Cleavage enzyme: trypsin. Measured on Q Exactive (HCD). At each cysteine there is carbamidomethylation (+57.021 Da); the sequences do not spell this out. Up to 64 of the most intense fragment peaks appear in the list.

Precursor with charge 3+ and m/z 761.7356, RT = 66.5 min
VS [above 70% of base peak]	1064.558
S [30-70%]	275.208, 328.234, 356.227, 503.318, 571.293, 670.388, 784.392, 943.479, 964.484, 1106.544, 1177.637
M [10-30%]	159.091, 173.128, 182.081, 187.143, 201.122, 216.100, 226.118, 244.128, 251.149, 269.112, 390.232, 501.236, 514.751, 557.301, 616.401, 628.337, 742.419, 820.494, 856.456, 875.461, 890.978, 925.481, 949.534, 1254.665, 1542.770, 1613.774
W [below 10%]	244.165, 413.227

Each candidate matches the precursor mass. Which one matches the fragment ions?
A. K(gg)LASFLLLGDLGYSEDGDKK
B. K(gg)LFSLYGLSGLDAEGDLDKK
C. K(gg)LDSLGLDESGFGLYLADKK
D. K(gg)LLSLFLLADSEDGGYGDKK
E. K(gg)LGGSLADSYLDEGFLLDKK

Answer: E

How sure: confident
Peak annotations: int. SL-CO at 173.128 | int. SL at 201.122 | int. DK at 244.128 | y2 at 275.208 | a2 at 328.234 | b2 at 356.227 | y3 at 390.232 | y4 at 503.318 | b5 at 557.301 | y5 at 616.401 | b6 at 670.388 | y7 at 820.494 | b8 at 856.456 | b9-H2O at 925.481 | b9 at 943.479 | y8 at 949.534 | y18²⁺ at 964.484 | y9 at 1064.558 | b10 at 1106.544 | y10 at 1177.637 | y13 at 1542.770